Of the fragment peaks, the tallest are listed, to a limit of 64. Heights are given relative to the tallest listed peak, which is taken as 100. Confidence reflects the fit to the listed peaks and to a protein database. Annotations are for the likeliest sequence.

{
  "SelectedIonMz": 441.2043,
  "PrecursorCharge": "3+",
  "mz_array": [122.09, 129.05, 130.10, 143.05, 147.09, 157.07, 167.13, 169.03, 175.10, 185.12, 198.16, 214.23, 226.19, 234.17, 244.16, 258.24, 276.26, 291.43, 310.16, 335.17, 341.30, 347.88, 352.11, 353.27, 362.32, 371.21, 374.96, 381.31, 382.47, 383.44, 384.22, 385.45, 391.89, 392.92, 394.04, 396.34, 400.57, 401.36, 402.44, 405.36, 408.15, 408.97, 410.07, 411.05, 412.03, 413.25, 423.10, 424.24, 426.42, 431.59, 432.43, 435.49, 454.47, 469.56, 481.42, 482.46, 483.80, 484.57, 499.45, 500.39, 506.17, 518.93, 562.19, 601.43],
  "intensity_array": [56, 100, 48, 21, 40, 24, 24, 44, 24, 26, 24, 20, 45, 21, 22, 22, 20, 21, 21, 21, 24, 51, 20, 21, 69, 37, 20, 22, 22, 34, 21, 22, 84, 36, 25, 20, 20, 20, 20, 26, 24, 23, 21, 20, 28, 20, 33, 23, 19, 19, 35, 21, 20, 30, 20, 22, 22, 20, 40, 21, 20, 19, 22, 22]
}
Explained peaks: {"y1 +K": 147.09, "y2 +S": 234.17, "y3 +H": 371.21, "y7 2+": 401.36, "b2 +KP": 226.19, "y1-H2O": 129.05, "a2": 198.16}
Likeliest peptide: KPS(ph)QADMLHSK (probable)
Intensity explained: 16%
Bonds covered: 5 of 10
Protein: Ermin (ERMN, Q8TAM6)
Organism: Homo sapiens

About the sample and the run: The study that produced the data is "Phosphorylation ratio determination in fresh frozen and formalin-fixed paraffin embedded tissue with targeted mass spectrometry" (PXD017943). The analysed material came from Homo sapiens. Recorded for this sample: material: formalin-fixed paraffin-embedded brain tissue; clinical group: normal brain. Instrument: Orbitrap Fusion Lumos. Fragment masses are of low resolution, good to about 0.5 m/z.